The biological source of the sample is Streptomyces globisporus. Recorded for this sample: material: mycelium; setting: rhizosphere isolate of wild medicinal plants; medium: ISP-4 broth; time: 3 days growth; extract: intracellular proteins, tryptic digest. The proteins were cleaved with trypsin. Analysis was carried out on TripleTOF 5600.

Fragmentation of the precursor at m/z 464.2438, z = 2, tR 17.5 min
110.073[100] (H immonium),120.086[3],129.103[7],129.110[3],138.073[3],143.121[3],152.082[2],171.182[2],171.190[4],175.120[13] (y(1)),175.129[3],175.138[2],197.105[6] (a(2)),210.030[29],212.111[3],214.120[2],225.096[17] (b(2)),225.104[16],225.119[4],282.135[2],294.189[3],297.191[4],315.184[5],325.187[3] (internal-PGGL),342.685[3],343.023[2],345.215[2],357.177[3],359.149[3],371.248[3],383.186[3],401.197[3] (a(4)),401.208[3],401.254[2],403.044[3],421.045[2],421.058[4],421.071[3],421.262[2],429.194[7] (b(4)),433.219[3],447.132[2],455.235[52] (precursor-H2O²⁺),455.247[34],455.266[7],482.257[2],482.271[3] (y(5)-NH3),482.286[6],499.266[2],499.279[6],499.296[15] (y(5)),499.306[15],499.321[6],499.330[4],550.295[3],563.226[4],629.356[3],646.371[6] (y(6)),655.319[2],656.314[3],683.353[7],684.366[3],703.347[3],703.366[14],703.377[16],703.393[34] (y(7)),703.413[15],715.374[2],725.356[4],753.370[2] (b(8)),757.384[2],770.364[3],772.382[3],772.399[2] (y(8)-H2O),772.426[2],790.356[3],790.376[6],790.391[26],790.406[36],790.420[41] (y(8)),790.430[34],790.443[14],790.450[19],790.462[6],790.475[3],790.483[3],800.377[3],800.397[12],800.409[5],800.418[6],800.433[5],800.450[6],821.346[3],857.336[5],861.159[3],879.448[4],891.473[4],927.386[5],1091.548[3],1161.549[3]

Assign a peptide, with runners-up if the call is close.
HSGFPGGLR
Match probability: 0.99
Other contenders: none close

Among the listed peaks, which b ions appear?
b2, b4 and b8.